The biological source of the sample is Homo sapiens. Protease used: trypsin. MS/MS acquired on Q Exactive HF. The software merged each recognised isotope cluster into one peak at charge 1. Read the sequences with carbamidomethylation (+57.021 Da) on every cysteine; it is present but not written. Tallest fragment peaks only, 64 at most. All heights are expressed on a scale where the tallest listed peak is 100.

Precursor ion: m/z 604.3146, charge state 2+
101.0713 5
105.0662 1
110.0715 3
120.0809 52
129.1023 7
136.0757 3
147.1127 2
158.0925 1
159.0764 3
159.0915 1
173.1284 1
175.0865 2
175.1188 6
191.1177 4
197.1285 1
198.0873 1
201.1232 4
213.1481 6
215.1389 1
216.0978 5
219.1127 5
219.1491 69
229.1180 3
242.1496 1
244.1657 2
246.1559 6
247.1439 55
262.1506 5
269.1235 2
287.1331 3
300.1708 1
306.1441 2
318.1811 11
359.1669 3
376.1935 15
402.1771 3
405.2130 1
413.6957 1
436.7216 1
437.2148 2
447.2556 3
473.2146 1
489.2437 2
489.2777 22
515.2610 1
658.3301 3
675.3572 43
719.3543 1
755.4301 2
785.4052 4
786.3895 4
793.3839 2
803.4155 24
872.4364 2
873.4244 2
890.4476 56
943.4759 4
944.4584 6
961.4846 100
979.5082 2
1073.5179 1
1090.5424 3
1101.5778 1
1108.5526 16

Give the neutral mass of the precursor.
The neutral mass is 1206.615 Da, from (m/z − 1.00728) × 2.

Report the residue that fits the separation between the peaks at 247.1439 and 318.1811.
The gap equals 71.0372 and corresponds to alanine (A), which has a residue mass of 71.0371.

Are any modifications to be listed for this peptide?
No, there is none to report.

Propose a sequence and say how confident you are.
1. VFASQWLNSR: firm, 99%

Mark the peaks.
101.0713 imm Q; 120.0809 imm F; 158.0925 y1-NH3+; 159.0764 internal-AS; 159.0915 imm W; 175.1188 y1+; 191.1177 internal-FA-CO; 198.0873 internal-SQ-H2O; 216.0978 internal-SQ; 219.1127 internal-FA; 219.1491 a2+; 247.1439 b2+; 262.1506 y2+; 269.1235 internal-ASQ-H2O; 287.1331 internal-ASQ; 300.1708 b3-H2O+; 306.1441 internal-FAS; 318.1811 b3+; 359.1669 y3-NH3+; 376.1935 y3+; 402.1771 internal-SQW; 405.2130 b4+; 436.7216 y7-H2O++; 437.2148 y7-NH3++; 473.2146 internal-ASQW; 489.2777 y4+; 515.2610 b5-H2O+; 658.3301 y5-NH3+; 675.3572 y5+; 719.3543 b6+; 785.4052 y6-H2O+; 786.3895 y6-NH3+; 803.4155 y6+; 872.4364 y7-H2O+; 873.4244 y7-NH3+; 890.4476 y7+; 943.4759 y8-H2O+; 944.4584 y8-NH3+; 961.4846 y8+; 1090.5424 y9-H2O+; 1108.5526 y9+

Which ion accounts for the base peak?
m/z 961.4846 represents y8+, namely the last 8 residues (ASQWLNSR), charge 1+.

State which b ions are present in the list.
b2, b3, b4 and b6.